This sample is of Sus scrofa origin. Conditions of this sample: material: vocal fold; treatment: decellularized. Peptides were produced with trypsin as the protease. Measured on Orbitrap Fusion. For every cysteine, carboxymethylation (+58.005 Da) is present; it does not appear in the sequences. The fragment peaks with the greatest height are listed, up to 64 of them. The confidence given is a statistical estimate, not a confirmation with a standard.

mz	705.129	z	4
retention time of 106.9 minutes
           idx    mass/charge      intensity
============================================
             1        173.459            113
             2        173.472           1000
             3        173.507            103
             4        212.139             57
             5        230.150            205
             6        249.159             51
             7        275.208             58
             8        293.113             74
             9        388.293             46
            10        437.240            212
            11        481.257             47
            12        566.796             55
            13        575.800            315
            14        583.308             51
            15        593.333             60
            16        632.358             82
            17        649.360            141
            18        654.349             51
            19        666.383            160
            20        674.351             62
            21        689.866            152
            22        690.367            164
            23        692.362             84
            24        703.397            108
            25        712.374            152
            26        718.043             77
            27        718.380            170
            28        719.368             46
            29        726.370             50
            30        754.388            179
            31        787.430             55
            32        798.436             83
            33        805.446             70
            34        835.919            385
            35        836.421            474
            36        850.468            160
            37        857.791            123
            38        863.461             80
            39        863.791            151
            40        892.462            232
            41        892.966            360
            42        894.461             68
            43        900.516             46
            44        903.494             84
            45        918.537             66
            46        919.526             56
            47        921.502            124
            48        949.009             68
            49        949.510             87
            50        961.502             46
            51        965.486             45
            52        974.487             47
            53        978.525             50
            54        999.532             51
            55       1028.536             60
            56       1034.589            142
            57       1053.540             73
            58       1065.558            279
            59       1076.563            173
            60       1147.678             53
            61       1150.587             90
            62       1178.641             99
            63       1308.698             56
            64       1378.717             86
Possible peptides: {"TKPPLEPGTILYEAELSQFAEDIKK": "99%"}
Molecular formula: C129H205N29O41 | Explained intensity: 63% | Backbone bonds with an ion: 17 of 24 | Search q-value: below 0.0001 | Stretches of unproven order: T1-K2, P3-E6, P7-G8, E21-D22
Assignments: 275.208 -> y2, 388.293 -> y3, 632.358 -> y5, 703.397 -> y6, 850.468 -> y7, 978.525 -> y8, 1065.558 -> y9, 1178.641 -> y10, 654.349 -> y11²⁺, 1378.717 -> y12, 689.866 -> y12²⁺, 754.388 -> y13²⁺, 835.919 -> y14²⁺, 892.462 -> y15²⁺, 949.009 -> y16²⁺, 999.532 -> y17²⁺, 1076.563 -> y19²⁺, 718.043 -> y19³⁺, 863.461 -> y23³⁺, 230.150 -> b2, 666.383 -> b6, 921.502 -> b9, 1034.589 -> b10, 1147.678 -> b11, 961.502 -> y8-NH3, 481.257 -> y8-NH3²⁺, 212.139 -> b2-H2O, 649.360 -> b6-NH3, 903.494 -> b9-H2O, 293.113 -> YE internal, 437.240 -> PPLE internal, 690.367 -> y12²⁺ M+1, 718.380 -> y19³⁺ M+1, 836.421 -> y14²⁺ M+1, 863.791 -> y23³⁺ M+1, 892.966 -> y15²⁺ M+1, 949.510 -> y16²⁺ M+1